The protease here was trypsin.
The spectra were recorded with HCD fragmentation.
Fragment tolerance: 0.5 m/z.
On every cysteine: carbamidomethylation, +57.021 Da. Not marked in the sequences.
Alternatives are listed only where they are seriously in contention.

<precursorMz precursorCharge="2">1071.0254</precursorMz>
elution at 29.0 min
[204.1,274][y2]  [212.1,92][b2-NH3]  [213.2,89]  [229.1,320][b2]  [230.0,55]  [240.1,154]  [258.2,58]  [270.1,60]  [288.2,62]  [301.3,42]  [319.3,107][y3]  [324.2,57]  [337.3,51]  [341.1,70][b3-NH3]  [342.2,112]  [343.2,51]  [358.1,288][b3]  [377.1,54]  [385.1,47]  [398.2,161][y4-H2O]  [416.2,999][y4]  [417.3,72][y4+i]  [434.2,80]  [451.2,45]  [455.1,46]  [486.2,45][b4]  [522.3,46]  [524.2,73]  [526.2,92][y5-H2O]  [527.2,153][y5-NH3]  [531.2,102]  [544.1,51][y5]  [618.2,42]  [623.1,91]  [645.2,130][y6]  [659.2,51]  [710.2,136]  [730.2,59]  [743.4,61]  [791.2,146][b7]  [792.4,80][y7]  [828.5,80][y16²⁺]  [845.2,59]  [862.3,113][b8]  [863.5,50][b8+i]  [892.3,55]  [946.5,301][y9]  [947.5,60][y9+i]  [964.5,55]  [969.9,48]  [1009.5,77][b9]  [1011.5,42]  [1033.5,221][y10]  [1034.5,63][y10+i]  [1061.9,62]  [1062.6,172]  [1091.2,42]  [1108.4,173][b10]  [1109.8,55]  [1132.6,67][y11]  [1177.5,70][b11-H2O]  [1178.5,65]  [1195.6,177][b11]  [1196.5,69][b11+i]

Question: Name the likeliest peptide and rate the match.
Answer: NNEKPAHAFVSPGFTQPDGK (confidence 99%)

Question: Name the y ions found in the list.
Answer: y2, y3, y4, y5, y6, y7, y9, y10, y11 and y16.